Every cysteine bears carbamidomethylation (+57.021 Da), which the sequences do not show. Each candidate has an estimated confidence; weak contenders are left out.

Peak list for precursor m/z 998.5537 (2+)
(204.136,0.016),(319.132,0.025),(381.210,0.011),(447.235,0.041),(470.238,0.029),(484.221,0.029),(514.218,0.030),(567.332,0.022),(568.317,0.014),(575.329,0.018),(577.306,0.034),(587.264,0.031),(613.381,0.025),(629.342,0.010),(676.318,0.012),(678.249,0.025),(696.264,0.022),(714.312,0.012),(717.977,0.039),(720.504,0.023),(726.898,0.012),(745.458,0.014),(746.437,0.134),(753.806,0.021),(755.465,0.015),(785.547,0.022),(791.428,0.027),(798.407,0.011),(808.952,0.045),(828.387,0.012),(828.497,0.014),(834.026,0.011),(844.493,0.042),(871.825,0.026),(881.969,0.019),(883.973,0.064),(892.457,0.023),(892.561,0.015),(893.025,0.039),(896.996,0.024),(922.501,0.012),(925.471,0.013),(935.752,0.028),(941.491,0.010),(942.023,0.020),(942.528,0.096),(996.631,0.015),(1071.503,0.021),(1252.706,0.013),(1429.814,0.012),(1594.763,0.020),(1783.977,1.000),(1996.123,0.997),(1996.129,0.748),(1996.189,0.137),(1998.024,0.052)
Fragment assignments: {"204.14": "y2", "575.33": "y5", "844.49": "y8", "1429.81": "y13", "1783.98": "y17", "942.02": "y18++", "897.00": "b17++", "883.97": "y17-NH3++", "1996.12": "p"}
Possible sequences:
* LVPAGEETELLVGLKNEGK: 90%
Calculated monoisotopic mass: 1995.0888 Da
Error: +2.0 ppm
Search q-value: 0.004
Neutral mass: 1995.093 Da

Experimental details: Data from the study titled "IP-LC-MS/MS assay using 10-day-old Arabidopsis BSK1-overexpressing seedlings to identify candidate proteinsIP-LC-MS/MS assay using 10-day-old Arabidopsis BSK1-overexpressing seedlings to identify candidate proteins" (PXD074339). Sample source (organism): Arabidopsis thaliana. Peptides were generated by digestion with trypsin. Which instrument and fragmentation? timsTOF Pro and CID.